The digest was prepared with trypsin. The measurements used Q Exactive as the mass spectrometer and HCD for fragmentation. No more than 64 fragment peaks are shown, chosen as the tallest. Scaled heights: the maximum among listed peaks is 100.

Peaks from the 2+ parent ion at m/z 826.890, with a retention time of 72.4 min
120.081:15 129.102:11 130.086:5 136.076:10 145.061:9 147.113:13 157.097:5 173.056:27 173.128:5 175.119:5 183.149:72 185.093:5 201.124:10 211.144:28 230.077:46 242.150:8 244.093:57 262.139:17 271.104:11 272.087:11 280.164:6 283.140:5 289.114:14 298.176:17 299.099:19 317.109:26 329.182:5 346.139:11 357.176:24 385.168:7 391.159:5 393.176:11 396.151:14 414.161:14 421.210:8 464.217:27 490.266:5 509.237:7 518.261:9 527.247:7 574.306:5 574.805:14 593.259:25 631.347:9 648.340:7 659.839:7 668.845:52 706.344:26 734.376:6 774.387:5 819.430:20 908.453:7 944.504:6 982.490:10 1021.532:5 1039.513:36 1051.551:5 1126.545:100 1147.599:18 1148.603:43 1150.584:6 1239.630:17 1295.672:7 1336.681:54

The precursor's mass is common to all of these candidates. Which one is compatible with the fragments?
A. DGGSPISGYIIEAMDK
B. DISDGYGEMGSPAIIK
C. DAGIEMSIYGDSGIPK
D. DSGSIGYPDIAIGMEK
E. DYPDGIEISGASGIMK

(A)

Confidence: 90%
Explained peaks:
* 129.102 = y1-H2O+
* 130.086 = y1-NH3+
* 136.076 = imm. Y
* 145.061 = a2+
* 147.113 = y1+
* 157.097 = internal-SP-CO
* 173.056 = b2+
* 173.128 = internal-IS-CO
* 183.149 = internal-PI-CO
* 185.093 = internal-SP
* 201.124 = internal-IS
* 211.144 = internal-PI
* 230.077 = b3+
* 262.139 = y2+
* 280.164 = internal-SPI-H2O
* 289.114 = a4+
* 298.176 = internal-SPI
* 299.099 = b4-H2O+
* 317.109 = b4+
* 393.176 = y3+
* 396.151 = b5-H2O+
* 414.161 = b5+
* 421.210 = internal-ISGY
* 464.217 = y4+
* 509.237 = b6-H2O+
* 518.261 = internal-PISGY
* 527.247 = b6+
* 593.259 = y5+
* 631.347 = internal-PISGYI
* 659.839 = y12-H2O++
* 668.845 = y12++
* 706.344 = y6+
* 819.430 = y7+
* 982.490 = y8+
* 1039.513 = y9+
* 1126.545 = y10+
* 1239.630 = y11+
* 1336.681 = y12+